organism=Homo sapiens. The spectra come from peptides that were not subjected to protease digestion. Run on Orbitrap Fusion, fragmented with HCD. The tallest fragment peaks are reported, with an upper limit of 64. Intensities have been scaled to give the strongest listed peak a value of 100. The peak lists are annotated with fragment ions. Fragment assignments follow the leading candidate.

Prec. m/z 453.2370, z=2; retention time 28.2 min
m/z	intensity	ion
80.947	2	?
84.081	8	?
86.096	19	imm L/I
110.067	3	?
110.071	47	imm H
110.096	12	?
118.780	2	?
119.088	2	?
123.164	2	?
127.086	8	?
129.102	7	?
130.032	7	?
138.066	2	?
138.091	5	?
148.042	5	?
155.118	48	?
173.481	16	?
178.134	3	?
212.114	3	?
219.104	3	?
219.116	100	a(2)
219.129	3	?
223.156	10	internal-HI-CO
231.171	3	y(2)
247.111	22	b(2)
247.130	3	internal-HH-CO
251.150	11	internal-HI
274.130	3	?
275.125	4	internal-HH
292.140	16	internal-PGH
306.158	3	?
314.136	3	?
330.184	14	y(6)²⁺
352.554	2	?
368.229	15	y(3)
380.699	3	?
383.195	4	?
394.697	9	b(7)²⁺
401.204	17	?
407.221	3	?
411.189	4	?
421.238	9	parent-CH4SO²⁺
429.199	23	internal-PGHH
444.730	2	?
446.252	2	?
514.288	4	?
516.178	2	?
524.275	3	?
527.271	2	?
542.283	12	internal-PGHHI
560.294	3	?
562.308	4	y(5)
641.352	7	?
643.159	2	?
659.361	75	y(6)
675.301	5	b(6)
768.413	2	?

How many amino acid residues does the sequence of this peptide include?
The peptide is 8 residues long.

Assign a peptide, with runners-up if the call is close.
* M(+15.99)VPGHHIV	firm

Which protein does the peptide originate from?
N-alpha-acetyltransferase 38, NatC auxiliary subunit (NAA38, Q9BRA0), residues 103 to 110.

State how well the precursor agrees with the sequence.
The theoretical value, m/z 453.2367, yields a relative error of +0.6 ppm.